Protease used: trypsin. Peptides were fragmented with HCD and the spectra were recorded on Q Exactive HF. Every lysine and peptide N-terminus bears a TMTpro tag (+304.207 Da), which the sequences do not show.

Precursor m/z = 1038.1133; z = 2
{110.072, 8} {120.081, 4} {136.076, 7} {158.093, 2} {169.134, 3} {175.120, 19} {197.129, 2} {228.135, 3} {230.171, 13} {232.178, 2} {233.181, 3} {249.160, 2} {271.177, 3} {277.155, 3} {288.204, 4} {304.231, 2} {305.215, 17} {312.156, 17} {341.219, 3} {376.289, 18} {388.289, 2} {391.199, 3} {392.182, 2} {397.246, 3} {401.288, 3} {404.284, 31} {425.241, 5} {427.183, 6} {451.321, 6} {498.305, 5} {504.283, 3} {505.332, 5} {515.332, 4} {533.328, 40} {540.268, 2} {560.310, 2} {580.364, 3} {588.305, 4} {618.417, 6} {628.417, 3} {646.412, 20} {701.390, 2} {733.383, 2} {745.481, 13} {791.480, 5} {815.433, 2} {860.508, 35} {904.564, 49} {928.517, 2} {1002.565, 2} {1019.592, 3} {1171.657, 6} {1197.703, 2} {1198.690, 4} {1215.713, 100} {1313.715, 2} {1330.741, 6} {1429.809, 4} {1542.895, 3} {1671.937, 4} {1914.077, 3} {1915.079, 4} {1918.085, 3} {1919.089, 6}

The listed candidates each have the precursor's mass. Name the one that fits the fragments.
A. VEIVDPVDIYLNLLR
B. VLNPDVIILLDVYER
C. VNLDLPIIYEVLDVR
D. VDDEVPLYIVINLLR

Result: A, VEIVDPVDIYLNLLR.

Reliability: very strong
Fragment matches:
| m/z | ion |
|---|---|
| 175.12 | y(1) |
| 288.20 | y(2) |
| 401.29 | y(3) |
| 515.33 | y(4) |
| 628.42 | y(5) |
| 791.48 | y(6) |
| 904.56 | y(7) |
| 1019.59 | y(8) |
| 1215.71 | y(10) |
| 1330.74 | y(11) |
| 1429.81 | y(12) |
| 1542.90 | y(13) |
| 1671.94 | y(14) |
| 404.28 | b(1) |
| 533.33 | b(2) |
| 646.41 | b(3) |
| 745.48 | b(4) |
| 860.51 | b(5) |
| 1171.66 | b(8) |
| 158.09 | y(1)-NH3 |
| 271.18 | y(2)-NH3 |
| 498.31 | y(4)-NH3 |
| 1002.57 | y(8)-NH3 |
| 1197.70 | y(10)-H2O |
| 1198.69 | y(10)-NH3 |
| 1313.72 | y(11)-NH3 |
| 376.29 | a(1) |
| 505.33 | a(2) |
| 618.42 | a(3) |
| 169.13 | internal-PV-CO |
| 197.13 | internal-PV |
| 228.14 | internal-LN |
| 249.16 | internal-IY-CO |
| 277.16 | internal-IY |
| 312.16 | internal-VDP |
| 341.22 | internal-LNL |
| 391.20 | internal-YLN |
| 392.18 | internal-DIY |
| 425.24 | internal-IVDP |
| 427.18 | internal-DPVD |
| 504.28 | internal-IYLN |
| 588.31 | internal-PVDIY |
| 701.39 | internal-PVDIYL |
| 136.08 | immonium Y |
| 305.22 | whole tag |